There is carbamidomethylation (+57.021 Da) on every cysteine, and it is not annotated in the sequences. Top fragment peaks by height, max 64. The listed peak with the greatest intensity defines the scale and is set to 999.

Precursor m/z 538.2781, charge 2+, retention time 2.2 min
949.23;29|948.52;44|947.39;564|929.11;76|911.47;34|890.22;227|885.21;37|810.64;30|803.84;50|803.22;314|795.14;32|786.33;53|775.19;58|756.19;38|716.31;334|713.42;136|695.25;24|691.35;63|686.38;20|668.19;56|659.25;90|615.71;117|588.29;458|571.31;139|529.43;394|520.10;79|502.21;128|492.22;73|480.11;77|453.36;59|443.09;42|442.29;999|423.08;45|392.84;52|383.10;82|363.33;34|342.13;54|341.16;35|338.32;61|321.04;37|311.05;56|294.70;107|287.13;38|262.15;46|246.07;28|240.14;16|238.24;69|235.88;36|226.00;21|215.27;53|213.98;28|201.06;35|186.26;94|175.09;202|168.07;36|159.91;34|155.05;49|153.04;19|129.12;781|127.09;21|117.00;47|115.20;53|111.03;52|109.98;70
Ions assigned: y1 +R (175.09) | y2 +S (262.15) | y3 +T (363.33) | y5 +PQ (588.29) | y5²⁺ (294.70) | y6 +A (659.25) | y7 +G (716.31) | y8 +S (803.22) | y9 +S (890.22) | y10 +G (947.39) | b2 +KG (186.26) | b8 (713.42) | y5-NH3 (571.31) | b2-H2O (168.07) | b4-H2O (342.13) | b8-H2O (695.25) | parent-H2O²⁺ (529.43) | y10 iso1 (948.52)
Peptide call: KGSSGAPQTSR (0.99)
Elemental formula: C42H74N16O17
Intensity explained: 45%
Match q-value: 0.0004
Neutral mass: 1074.542 Da
Stretches of unproven order: P7-Q8

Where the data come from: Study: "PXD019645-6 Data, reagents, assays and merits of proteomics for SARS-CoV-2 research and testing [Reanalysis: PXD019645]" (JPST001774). Enzyme: trypsin. Instrument used: Orbitrap Fusion Lumos. MS2 resolution: low (0.5 m/z tolerance).